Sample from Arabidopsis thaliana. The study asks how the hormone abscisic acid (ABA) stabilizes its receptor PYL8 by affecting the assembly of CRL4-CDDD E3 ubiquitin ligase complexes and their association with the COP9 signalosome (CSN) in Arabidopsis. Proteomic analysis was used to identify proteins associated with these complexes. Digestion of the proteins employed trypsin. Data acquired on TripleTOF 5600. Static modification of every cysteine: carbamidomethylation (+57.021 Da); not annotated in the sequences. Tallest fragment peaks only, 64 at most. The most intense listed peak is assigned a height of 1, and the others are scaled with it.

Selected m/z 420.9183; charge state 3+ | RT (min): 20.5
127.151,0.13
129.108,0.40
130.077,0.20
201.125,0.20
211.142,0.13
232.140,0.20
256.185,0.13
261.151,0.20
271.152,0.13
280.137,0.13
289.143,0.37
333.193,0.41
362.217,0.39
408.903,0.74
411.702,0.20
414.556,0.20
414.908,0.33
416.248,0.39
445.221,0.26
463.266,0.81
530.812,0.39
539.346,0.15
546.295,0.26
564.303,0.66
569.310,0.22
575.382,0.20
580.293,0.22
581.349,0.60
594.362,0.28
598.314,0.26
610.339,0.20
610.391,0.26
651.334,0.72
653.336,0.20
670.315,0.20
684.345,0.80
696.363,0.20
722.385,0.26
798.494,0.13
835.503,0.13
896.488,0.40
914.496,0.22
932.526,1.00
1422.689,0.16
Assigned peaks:
261.151 → y3
564.303 → y6
651.334 → y7
722.385 → y8
932.526 → y10
530.812 → y11^2+
201.125 → b2
539.346 → b5
610.391 → b6
546.295 → y6-18
914.496 → y10-18
414.908 → precursor-18^3+
Match: VTKPLASTTTGGK, probable, 90%
Elemental formula: C54H97N15O19; Error: +19.4 ppm; Share of listed intensity explained: 33%; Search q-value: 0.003